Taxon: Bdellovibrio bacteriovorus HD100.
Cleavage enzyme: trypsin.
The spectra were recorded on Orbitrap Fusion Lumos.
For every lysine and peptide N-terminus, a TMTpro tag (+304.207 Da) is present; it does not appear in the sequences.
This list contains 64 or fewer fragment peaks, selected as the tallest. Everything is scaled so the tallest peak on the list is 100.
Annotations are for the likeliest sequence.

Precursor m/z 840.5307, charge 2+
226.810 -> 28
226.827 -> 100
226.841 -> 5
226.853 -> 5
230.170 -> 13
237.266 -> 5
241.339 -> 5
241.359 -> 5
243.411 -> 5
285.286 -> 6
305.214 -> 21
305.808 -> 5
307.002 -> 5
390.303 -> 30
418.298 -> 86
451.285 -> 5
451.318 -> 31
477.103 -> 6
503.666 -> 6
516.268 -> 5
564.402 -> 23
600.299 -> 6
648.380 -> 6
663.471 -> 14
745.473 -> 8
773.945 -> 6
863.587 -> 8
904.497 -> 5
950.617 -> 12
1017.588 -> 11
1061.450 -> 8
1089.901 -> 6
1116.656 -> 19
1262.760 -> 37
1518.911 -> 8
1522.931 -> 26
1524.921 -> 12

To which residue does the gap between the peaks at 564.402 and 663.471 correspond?
The peaks are 99.069 apart, matching valine (V) with residue mass 99.068.

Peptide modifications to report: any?
Nope.

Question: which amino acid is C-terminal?
Lysine, i.e. K.

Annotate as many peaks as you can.
305.214 is cleaved tag; 390.303 is a1; 418.298 is b1; 451.318 is y1; 564.402 is y2; 600.299 is int. PNTSSL; 663.471 is y3; 863.587 is y5; 904.497 is b6; 950.617 is y6; 1017.588 is b7; 1116.656 is b8; 1262.760 is y9

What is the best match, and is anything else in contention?
LPNTSSLVLK
Estimated probability: 99%

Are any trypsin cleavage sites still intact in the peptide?
No, none.